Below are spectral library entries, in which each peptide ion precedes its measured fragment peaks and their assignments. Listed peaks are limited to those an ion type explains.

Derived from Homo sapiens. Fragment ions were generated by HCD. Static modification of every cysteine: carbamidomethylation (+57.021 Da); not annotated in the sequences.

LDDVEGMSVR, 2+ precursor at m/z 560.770
#1 158.093 (rel. int. 150) [y1-17]
#2 175.119 (rel. int. 1777) [y1]
#3 187.108 (rel. int. 1649) [internal SV]
#4 189.069 (rel. int. 114) [internal GM]
#5 201.124 (rel. int. 2407) [a2]
#6 215.103 (rel. int. 391) [internal DV]
#7 229.119 (rel. int. 2842) [b2]
#8 231.063 (rel. int. 270) [internal DD]
#9 257.161 (rel. int. 135) [y2-17]
#10 274.188 (rel. int. 293) [y2]
#11 326.137 (rel. int. 127) [b3-18]
#12 330.133 (rel. int. 497) [internal DDV]
#13 344.146 (rel. int. 6147) [b3]
#14 344.191 (rel. int. 255) [y3-17]
#15 361.221 (rel. int. 929) [y3]
#16 415.219 (rel. int. 1196) [a4]
#17 443.216 (rel. int. 374) [b4]
#18 459.173 (rel. int. 102) [internal DDVE]
#19 492.260 (rel. int. 561) [y4]
#20 532.261 (rel. int. 275) [y5-17]
#21 549.283 (rel. int. 7255) [y5]
#22 660.314 (rel. int. 657) [y6-18]
#23 678.325 (rel. int. 9999) [y6]
#24 759.385 (rel. int. 151) [y7-18]
#25 777.394 (rel. int. 3181) [y7]
#26 892.420 (rel. int. 6215) [y8]
#27 989.430 (rel. int. 246) [y9-18]
#28 1007.448 (rel. int. 3532) [y9]
Estimated probability: 99%

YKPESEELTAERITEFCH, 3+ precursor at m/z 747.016
#1 102.055 (rel. int. 266) [immonium E]
#2 110.072 (rel. int. 1839) [immonium H]
#3 120.081 (rel. int. 564) [immonium F]
#4 133.043 (rel. int. 297) [immonium C(cam)]
#5 136.076 (rel. int. 1532) [immonium Y]
#6 156.077 (rel. int. 4481) [y1]
#7 187.144 (rel. int. 482) [internal LT-28]
#8 199.108 (rel. int. 978) [internal PE-28]
#9 215.139 (rel. int. 266) [internal LT]
#10 217.082 (rel. int. 197) [internal ES]
#11 227.103 (rel. int. 1230) [internal PE]
#12 231.098 (rel. int. 189) [internal TE]
#13 259.093 (rel. int. 192) [internal EE]
#14 275.140 (rel. int. 980) [b2-17]
#15 292.166 (rel. int. 3954) [b2]
#16 298.097 (rel. int. 374) [y2-18]
#17 314.135 (rel. int. 539) [internal PES]
#18 316.108 (rel. int. 1570) [y2]
#19 346.124 (rel. int. 272) [internal ESE]
#20 443.177 (rel. int. 387) [internal PESE]
#21 463.176 (rel. int. 982) [y3]
#22 572.216 (rel. int. 456) [internal PESEE]
#23 592.219 (rel. int. 307) [y4]
#24 649.964 (rel. int. 2511) [y16^3]
#25 685.305 (rel. int. 326) [internal PESEEL]
#26 688.835 (rel. int. 259) [y11^2]
#27 692.661 (rel. int. 709) [y17^3]
#28 741.349 (rel. int. 248) [precursor-17^3]
#29 753.358 (rel. int. 382) [y12^2]
#30 817.884 (rel. int. 280) [y13^2]
#31 861.395 (rel. int. 1651) [y14^2]
#32 916.912 (rel. int. 194) [y15-18^2]
#33 925.919 (rel. int. 691) [y15^2]
#34 962.454 (rel. int. 294) [y7]
#35 965.445 (rel. int. 871) [y16-18^2]
#36 965.935 (rel. int. 757) [y16-17^2]
#37 974.442 (rel. int. 9999) [y16^2]
#38 1091.497 (rel. int. 286) [y8]
#39 1162.531 (rel. int. 425) [y9]
#40 1263.580 (rel. int. 585) [y10]
#41 1376.671 (rel. int. 296) [y11]
Estimated probability: 99%

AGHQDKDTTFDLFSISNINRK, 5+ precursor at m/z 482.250
#1 110.072 (rel. int. 580) [immonium H]
#2 120.081 (rel. int. 9120) [immonium F]
#3 129.102 (rel. int. 217) [y1-18]
#4 130.086 (rel. int. 154) [y1-17]
#5 173.129 (rel. int. 4143) [internal SI-28]
#6 183.113 (rel. int. 303) [internal SI-18]
#7 201.124 (rel. int. 1749) [internal SI]
#8 202.082 (rel. int. 328) [internal SN]
#9 203.102 (rel. int. 174) [internal TT]
#10 207.113 (rel. int. 746) [internal FS-28]
#11 217.098 (rel. int. 199) [internal FS-18]
#12 221.129 (rel. int. 516) [internal TF-28]
#13 229.118 (rel. int. 215) [internal DL]
#14 233.165 (rel. int. 464) [internal LF-28]
#15 235.108 (rel. int. 747) [internal FS]
#16 248.114 (rel. int. 460) [b3-18]
#17 249.122 (rel. int. 255) [internal TF]
#18 261.160 (rel. int. 189) [internal LF]
#19 263.103 (rel. int. 562) [internal FD]
#20 266.125 (rel. int. 1267) [b3]
#21 288.156 (rel. int. 186) [internal SIS]
#22 303.214 (rel. int. 203) [y2]
#23 322.696 (rel. int. 302) [y5^2]
#24 357.699 (rel. int. 187) [y6-17^2]
#25 360.205 (rel. int. 772) [y9^3]
#26 364.150 (rel. int. 410) [internal TFD]
#27 366.212 (rel. int. 3503) [y6^2]
#28 376.670 (rel. int. 173) [b7^2]
#29 394.183 (rel. int. 619) [b4]
#30 400.232 (rel. int. 158) [y3-17]
#31 406.179 (rel. int. 289) [b11^3]
#32 417.258 (rel. int. 1241) [y3]
#33 418.189 (rel. int. 233) [b8-18^2]
#34 422.754 (rel. int. 2575) [y7^2]
#35 427.193 (rel. int. 315) [b8^2]
#36 457.265 (rel. int. 526) [y8-18^2]
#37 465.199 (rel. int. 152) [internal DTTF]
#38 466.270 (rel. int. 9999) [y8^2]
#39 468.713 (rel. int. 1163) [b9-18^2]
#40 477.718 (rel. int. 1540) [b9^2]
#41 509.209 (rel. int. 621) [b5]
#42 530.342 (rel. int. 829) [y4]
#43 530.800 (rel. int. 1221) [y9-18^2]
#44 531.293 (rel. int. 755) [y9-17^2]
#45 539.805 (rel. int. 6235) [y9^2]
#46 542.247 (rel. int. 576) [b10-18^2]
#47 551.252 (rel. int. 691) [b10^2]
#48 587.341 (rel. int. 229) [y10-18^2]
#49 596.347 (rel. int. 718) [y10^2]
#50 599.761 (rel. int. 699) [b11-18^2]
#51 608.766 (rel. int. 5346) [b11^2]
#52 627.360 (rel. int. 193) [y5-17]
#53 637.307 (rel. int. 182) [b6]
#54 644.385 (rel. int. 881) [y5]
#55 653.860 (rel. int. 473) [y11^2]
#56 656.301 (rel. int. 524) [b12-18^2]
#57 665.308 (rel. int. 981) [b12^2]
#58 713.408 (rel. int. 184) [y6-18]
#59 714.391 (rel. int. 740) [y6-17]
#60 731.416 (rel. int. 3286) [y6]
#61 752.332 (rel. int. 240) [b7]
#62 844.500 (rel. int. 299) [y7]
#63 853.381 (rel. int. 155) [b8]
#64 931.534 (rel. int. 224) [y8]
Estimated probability: 90%

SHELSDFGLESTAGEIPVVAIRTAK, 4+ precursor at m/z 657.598
#1 101.071 (rel. int. 366) [internal AG-28]
#2 102.055 (rel. int. 2861) [immonium E]
#3 110.072 (rel. int. 2041) [immonium H]
#4 120.081 (rel. int. 6518) [immonium F]
#5 129.066 (rel. int. 736) [internal AG]
#6 129.102 (rel. int. 1972) [y1-18]
#7 130.087 (rel. int. 1131) [y1-17]
#8 143.118 (rel. int. 1601) [internal GL-28]
#9 147.113 (rel. int. 2248) [y1]
#10 161.092 (rel. int. 327) [internal ST-28]
#11 169.133 (rel. int. 1110) [internal PV-28]
#12 171.077 (rel. int. 720) [internal ST-18]
#13 171.113 (rel. int. 1031) [internal GL]
#14 187.072 (rel. int. 933) [internal GE]
#15 189.087 (rel. int. 330) [internal ST]
#16 197.129 (rel. int. 884) [internal PV]
#17 201.123 (rel. int. 983) [y2-17]
#18 215.140 (rel. int. 1076) [internal EL-28]
#19 225.098 (rel. int. 1262) [b2]
#20 243.134 (rel. int. 1131) [internal EL]
#21 258.109 (rel. int. 2092) [internal AGE]
#22 300.156 (rel. int. 736) [internal GLE]
#23 354.141 (rel. int. 873) [b3]
#24 371.193 (rel. int. 424) [internal AGEI]
#25 428.181 (rel. int. 936) [b8-18^2]
#26 437.191 (rel. int. 1141) [b8^2]
#27 467.229 (rel. int. 680) [b4]
#28 475.298 (rel. int. 407) [y4]
#29 477.808 (rel. int. 5493) [y9^2]
#30 534.352 (rel. int. 1658) [y10^2]
#31 588.385 (rel. int. 373) [y5]
#32 598.875 (rel. int. 339) [y11^2]
#33 627.384 (rel. int. 3618) [y12^2]
#34 659.424 (rel. int. 1477) [y6]
#35 662.904 (rel. int. 2773) [y13^2]
#36 669.284 (rel. int. 1689) [b6]
#37 713.423 (rel. int. 1247) [y14^2]
#38 756.940 (rel. int. 1365) [y15^2]
#39 757.441 (rel. int. 1986) [y15^2 13C]
#40 758.493 (rel. int. 1903) [y7]
#41 816.359 (rel. int. 784) [b7]
#42 821.464 (rel. int. 1318) [y16^2]
#43 873.372 (rel. int. 6742) [b8]
#44 954.610 (rel. int. 9999) [y9]
#45 986.457 (rel. int. 2324) [b9]
#46 1067.691 (rel. int. 372) [y10]
#47 1115.506 (rel. int. 398) [b10]
Estimated probability: 99%

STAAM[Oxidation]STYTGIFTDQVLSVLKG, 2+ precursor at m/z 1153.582
#1 120.081 (rel. int. 1035) [immonium F]
#2 204.134 (rel. int. 1915) [y2]
#3 242.113 (rel. int. 2033) [b3-18]
#4 244.129 (rel. int. 1206) [internal TAA]
#5 260.124 (rel. int. 1678) [b3]
#6 317.217 (rel. int. 4692) [y3]
#7 331.161 (rel. int. 3394) [b4]
#8 416.287 (rel. int. 1154) [y4]
#9 460.186 (rel. int. 3550) [b5-18]
#10 478.197 (rel. int. 3820) [b5]
#11 503.321 (rel. int. 6026) [y5]
#12 616.399 (rel. int. 5276) [y6]
#13 648.272 (rel. int. 1203) [b7-18]
#14 715.472 (rel. int. 1658) [y7]
#15 811.326 (rel. int. 1100) [b8-18]
#16 958.558 (rel. int. 1144) [y9]
#17 1059.598 (rel. int. 3699) [y10]
#18 1206.669 (rel. int. 9999) [y11]
#19 1376.781 (rel. int. 7635) [y13]
#20 1477.804 (rel. int. 4723) [y14]
#21 1640.870 (rel. int. 3662) [y15]
#22 1741.917 (rel. int. 1117) [y16]
Estimated probability: 99%

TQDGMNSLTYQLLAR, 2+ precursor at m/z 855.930
#1 136.076 (rel. int. 1068) [immonium Y]
#2 175.120 (rel. int. 2226) [y1]
#3 202.083 (rel. int. 264) [internal NS]
#4 202.119 (rel. int. 494) [a2]
#5 212.103 (rel. int. 1020) [b2-18]
#6 213.087 (rel. int. 660) [b2-17]
#7 230.114 (rel. int. 5161) [b2]
#8 244.094 (rel. int. 916) [internal QD]
#9 246.157 (rel. int. 2563) [y2]
#10 304.097 (rel. int. 533) [internal DGM]
#11 327.130 (rel. int. 555) [b3-18]
#12 328.114 (rel. int. 522) [b3-17]
#13 345.142 (rel. int. 2215) [b3]
#14 359.241 (rel. int. 2531) [y3]
#15 384.151 (rel. int. 523) [b4-18]
#16 385.136 (rel. int. 260) [b4-17]
#17 402.164 (rel. int. 1223) [b4]
#18 418.140 (rel. int. 535) [internal DGMN]
#19 472.325 (rel. int. 2500) [y4]
#20 515.194 (rel. int. 663) [b5-18]
#21 533.206 (rel. int. 460) [b5]
#22 600.386 (rel. int. 3020) [y5]
#23 629.236 (rel. int. 293) [b6-18]
#24 630.222 (rel. int. 765) [b6-17]
#25 647.248 (rel. int. 763) [b6]
#26 763.450 (rel. int. 4831) [y6]
#27 829.352 (rel. int. 580) [b8-18]
#28 846.922 (rel. int. 722) [precursor-18^2]
#29 864.498 (rel. int. 9999) [y7]
#30 977.581 (rel. int. 5527) [y8]
#31 1064.614 (rel. int. 7372) [y9]
#32 1161.629 (rel. int. 1129) [y10-17]
#33 1178.657 (rel. int. 8896) [y10]
#34 1309.694 (rel. int. 1495) [y11]
#35 1366.721 (rel. int. 4314) [y12]
#36 1447.702 (rel. int. 545) [b13-18]
#37 1448.678 (rel. int. 594) [b13-17]
#38 1463.741 (rel. int. 542) [y13-18]
#39 1464.719 (rel. int. 1510) [y13-17]
#40 1481.746 (rel. int. 8017) [y13]
Estimated probability: 99%